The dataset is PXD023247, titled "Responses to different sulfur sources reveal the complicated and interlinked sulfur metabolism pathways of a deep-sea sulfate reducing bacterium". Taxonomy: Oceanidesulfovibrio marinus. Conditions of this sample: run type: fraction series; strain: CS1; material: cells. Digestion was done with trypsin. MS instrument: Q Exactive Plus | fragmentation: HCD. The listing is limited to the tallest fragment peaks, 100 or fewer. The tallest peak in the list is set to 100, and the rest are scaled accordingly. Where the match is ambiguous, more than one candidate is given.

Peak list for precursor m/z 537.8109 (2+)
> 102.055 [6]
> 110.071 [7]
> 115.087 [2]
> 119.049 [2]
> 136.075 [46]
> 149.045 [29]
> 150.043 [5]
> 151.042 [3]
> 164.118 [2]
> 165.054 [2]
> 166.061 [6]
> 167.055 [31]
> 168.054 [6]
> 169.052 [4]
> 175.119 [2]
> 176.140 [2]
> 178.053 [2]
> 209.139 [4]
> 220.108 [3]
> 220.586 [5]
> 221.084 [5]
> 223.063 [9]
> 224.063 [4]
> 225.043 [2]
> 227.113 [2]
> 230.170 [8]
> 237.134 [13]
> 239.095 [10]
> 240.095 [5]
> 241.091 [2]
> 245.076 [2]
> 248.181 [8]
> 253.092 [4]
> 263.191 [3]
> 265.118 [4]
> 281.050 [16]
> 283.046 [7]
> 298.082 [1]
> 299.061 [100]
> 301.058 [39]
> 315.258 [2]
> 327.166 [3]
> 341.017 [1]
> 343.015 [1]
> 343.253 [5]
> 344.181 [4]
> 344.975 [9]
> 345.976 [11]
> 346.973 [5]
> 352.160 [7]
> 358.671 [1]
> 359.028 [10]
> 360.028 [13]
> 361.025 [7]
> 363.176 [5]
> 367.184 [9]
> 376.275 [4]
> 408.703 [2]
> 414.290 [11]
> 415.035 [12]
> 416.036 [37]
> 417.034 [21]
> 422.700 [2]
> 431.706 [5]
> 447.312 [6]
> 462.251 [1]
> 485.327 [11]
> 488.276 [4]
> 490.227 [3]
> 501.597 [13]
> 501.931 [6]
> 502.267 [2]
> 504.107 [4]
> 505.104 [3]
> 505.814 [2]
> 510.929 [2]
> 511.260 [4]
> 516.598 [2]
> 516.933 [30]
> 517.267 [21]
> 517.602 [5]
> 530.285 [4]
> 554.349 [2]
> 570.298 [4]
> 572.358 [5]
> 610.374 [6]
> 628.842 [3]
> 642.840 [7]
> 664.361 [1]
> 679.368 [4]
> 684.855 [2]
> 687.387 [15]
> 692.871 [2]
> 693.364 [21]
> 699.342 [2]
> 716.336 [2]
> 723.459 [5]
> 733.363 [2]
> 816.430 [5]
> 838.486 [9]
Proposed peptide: VHDLYAK(+229.16)
Confidence: 85%
Mass error: +0.0 ppm
Explained intensity: 15%
Bond coverage: 6 of 6
Protein: Uncharacterized protein (DQK91_14095, A0A6P1ZE46)
Protein positions: 84-90
Order taken from the database: none
Peak labels:
110.07 imm. H
136.08 imm. Y
209.14 a2
230.17 whole tag
237.13 b2
352.16 b3
376.28 y1
447.31 y2
488.28 y6^2
610.37 y3
699.34 b6
723.46 y4
838.49 y5